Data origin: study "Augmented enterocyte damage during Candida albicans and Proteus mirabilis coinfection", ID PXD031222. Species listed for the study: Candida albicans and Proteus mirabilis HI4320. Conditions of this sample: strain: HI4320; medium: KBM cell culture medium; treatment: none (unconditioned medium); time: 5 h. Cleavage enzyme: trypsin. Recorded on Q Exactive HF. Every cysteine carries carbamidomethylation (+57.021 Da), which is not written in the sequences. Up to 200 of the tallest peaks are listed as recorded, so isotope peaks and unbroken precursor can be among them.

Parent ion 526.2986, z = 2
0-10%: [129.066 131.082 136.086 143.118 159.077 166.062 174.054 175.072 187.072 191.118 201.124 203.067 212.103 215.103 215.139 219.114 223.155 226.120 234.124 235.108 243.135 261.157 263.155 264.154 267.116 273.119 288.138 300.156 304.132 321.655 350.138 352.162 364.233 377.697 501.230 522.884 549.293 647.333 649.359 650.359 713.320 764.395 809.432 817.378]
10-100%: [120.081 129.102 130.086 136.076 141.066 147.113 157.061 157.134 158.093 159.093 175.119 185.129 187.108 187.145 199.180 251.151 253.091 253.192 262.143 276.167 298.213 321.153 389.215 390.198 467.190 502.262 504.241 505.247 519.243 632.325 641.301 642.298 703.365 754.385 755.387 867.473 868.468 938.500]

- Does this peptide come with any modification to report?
  Negative.

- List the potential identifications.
  IALLHDVDR - 0.99

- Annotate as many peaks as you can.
  157.134 (a_2); 158.093 (y_1-NH3); 175.119 (y_1); 185.129 (b_2); 187.108 (internal-DV-CO); 215.103 (internal-DV); 223.155 (internal-LH-CO); 251.151 (internal-LH); 253.091 (internal-HD); 273.119 (y_2-NH3); 298.213 (b_3); 321.153 (y_5++); 321.655 (y_5++ 13C); 352.162 (internal-HDV); 364.233 (internal-LLH); 377.697 (y_6++); 389.215 (y_3); 467.190 (internal-HDVD); 504.241 (y_4); 505.247 (y_4 13C); 641.301 (y_5); 642.298 (y_5 13C); 754.385 (y_6); 755.387 (y_6 13C); 867.473 (y_7); 938.500 (y_8)
Probable second peptide in the scan: SDFALEGADK [z=2] - 147.113 (y_1); 203.067 (b_2); 390.198 (y_4); 519.243 (y_5); 632.325 (y_6); 703.365 (y_7)